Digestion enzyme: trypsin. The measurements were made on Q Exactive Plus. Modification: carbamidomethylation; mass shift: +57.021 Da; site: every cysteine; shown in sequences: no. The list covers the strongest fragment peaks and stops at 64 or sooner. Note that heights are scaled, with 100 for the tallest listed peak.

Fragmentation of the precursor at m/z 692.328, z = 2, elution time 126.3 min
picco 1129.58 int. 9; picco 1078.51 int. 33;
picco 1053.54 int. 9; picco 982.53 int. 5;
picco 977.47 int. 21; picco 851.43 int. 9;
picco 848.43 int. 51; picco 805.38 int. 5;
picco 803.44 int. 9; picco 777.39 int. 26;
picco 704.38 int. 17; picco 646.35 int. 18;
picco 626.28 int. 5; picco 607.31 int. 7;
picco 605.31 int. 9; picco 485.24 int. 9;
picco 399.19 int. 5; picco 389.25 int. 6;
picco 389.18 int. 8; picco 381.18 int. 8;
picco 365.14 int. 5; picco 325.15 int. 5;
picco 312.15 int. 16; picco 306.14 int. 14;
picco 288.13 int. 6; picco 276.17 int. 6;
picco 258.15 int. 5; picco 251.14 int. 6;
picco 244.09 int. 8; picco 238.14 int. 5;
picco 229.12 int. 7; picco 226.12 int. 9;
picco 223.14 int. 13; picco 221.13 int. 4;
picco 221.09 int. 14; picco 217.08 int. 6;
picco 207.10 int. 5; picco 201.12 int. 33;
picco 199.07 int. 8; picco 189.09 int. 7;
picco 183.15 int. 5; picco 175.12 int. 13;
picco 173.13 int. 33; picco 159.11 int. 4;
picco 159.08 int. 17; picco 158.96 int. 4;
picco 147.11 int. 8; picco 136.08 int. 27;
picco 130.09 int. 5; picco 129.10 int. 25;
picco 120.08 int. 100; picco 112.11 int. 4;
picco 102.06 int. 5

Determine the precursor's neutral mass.
1382.641 Da, calculated as (m/z − 1.00728) × 2.

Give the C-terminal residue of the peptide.
Residue: arginine (R).

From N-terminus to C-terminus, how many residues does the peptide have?
12 amino acid residues.

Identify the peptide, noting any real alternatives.
TGFTEAMQELTR
Chance of being right: 0.90

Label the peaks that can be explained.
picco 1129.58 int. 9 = ?; picco 1078.51 int. 33 = y9;
picco 1053.54 int. 9 = ?; picco 982.53 int. 5 = ?;
picco 977.47 int. 21 = y8; picco 851.43 int. 9 = ?;
picco 848.43 int. 51 = y7; picco 805.38 int. 5 = ?;
picco 803.44 int. 9 = ?; picco 777.39 int. 26 = y6;
picco 704.38 int. 17 = ?; picco 646.35 int. 18 = y5;
picco 626.28 int. 5 = ?; picco 607.31 int. 7 = ?;
picco 605.31 int. 9 = ?; picco 485.24 int. 9 = ?;
picco 399.19 int. 5 = ?; picco 389.25 int. 6 = y3;
picco 389.18 int. 8 = b4-H2O; picco 381.18 int. 8 = ?;
picco 365.14 int. 5 = ?; picco 325.15 int. 5 = ?;
picco 312.15 int. 16 = ?; picco 306.14 int. 14 = b3;
picco 288.13 int. 6 = b3-H2O; picco 276.17 int. 6 = y2;
picco 258.15 int. 5 = ?; picco 251.14 int. 6 = ?;
picco 244.09 int. 8 = ?; picco 238.14 int. 5 = ?;
picco 229.12 int. 7 = ?; picco 226.12 int. 9 = ?;
picco 223.14 int. 13 = ?; picco 221.13 int. 4 = ?;
picco 221.09 int. 14 = ?; picco 217.08 int. 6 = ?;
picco 207.10 int. 5 = ?; picco 201.12 int. 33 = ?;
picco 199.07 int. 8 = ?; picco 189.09 int. 7 = ?;
picco 183.15 int. 5 = ?; picco 175.12 int. 13 = y1;
picco 173.13 int. 33 = ?; picco 159.11 int. 4 = ?;
picco 159.08 int. 17 = b2; picco 158.96 int. 4 = ?;
picco 147.11 int. 8 = ?; picco 136.08 int. 27 = ?;
picco 130.09 int. 5 = ?; picco 129.10 int. 25 = ?;
picco 120.08 int. 100 = F immonium; picco 112.11 int. 4 = ?;
picco 102.06 int. 5 = E immonium

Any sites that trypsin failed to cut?
The peptide contains none.